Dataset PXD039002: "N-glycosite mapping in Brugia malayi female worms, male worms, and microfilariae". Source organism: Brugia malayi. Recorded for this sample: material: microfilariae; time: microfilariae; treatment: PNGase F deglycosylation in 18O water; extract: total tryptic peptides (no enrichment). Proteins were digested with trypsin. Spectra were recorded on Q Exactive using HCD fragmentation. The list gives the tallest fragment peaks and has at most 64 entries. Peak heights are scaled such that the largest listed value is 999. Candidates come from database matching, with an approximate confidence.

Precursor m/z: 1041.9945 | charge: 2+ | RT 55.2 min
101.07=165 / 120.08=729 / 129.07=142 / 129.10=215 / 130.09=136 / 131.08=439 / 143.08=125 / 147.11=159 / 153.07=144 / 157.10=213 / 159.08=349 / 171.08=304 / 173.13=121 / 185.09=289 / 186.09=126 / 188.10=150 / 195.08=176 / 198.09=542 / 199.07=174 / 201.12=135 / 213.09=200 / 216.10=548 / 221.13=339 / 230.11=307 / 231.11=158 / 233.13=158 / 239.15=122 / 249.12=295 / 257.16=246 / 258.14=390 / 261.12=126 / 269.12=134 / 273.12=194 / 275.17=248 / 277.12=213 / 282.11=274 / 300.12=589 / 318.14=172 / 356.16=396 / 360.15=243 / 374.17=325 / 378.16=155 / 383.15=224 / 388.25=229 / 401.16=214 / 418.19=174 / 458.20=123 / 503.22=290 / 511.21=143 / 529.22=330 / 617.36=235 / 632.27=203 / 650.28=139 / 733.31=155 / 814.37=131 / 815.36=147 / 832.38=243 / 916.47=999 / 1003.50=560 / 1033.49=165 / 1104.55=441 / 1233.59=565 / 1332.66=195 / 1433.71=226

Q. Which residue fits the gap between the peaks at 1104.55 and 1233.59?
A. A gap of 129.04 fits glutamate (E), residue mass 129.04.

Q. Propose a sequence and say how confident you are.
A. SANTFETVETSPSDTQIQK (confidence 0.99)

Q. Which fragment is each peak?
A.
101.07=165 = imm(Q) / 120.08=729 = imm(F) / 129.07=142 = unassigned / 129.10=215 = y1-H2O / 130.09=136 = y1-NH3 / 131.08=439 = a2 / 143.08=125 = unassigned / 147.11=159 = y1 / 153.07=144 = unassigned / 157.10=213 = int. SP-CO / 159.08=349 = b2 / 171.08=304 = unassigned / 173.13=121 = int. TV-CO / 185.09=289 = int. SP / 186.09=126 = int. AN / 188.10=150 = int. NT-CO / 195.08=176 = unassigned / 198.09=542 = int. NT-H2O / 199.07=174 = unassigned / 201.12=135 = int. TV / 213.09=200 = unassigned / 216.10=548 = int. NT / 221.13=339 = int. TF-CO / 230.11=307 = int. TQ / 231.11=158 = int. TF-H2O / 233.13=158 = unassigned / 239.15=122 = unassigned / 249.12=295 = int. TF / 257.16=246 = y2-H2O / 258.14=390 = y2-NH3 / 261.12=126 = unassigned / 269.12=134 = unassigned / 273.12=194 = b3 / 275.17=248 = y2 / 277.12=213 = int. FE / 282.11=274 = int. PSD-H2O / 300.12=589 = int. PSD / 318.14=172 = unassigned / 356.16=396 = b4-H2O / 360.15=243 = int. TFE-H2O / 374.17=325 = b4 / 378.16=155 = int. TFE / 383.15=224 = unassigned / 388.25=229 = y3 / 401.16=214 = int. PSDT / 418.19=174 = unassigned / 458.20=123 = unassigned / 503.22=290 = b5-H2O / 511.21=143 = unassigned / 529.22=330 = int. PSDTQ / 617.36=235 = y5 / 632.27=203 = b6-H2O / 650.28=139 = b6 / 733.31=155 = b7-H2O / 814.37=131 = unassigned / 815.36=147 = unassigned / 832.38=243 = b8-H2O / 916.47=999 = y8 / 1003.50=560 = y9 / 1033.49=165 = p-NH3(2+) / 1104.55=441 = y10 / 1233.59=565 = y11 / 1332.66=195 = y12 / 1433.71=226 = y13

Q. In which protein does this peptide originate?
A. BMA-HSP-110 (bma-hsp-110, A0A0K0IYH1), residues 496 to 514.

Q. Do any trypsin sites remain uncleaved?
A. Missed cleavages: none.

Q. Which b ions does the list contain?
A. b2, b3, b4 and b6.

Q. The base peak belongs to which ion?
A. m/z: 916.47 | Ion: y8 | Description: the last 8 residues (PSDTQIQK), charge 1+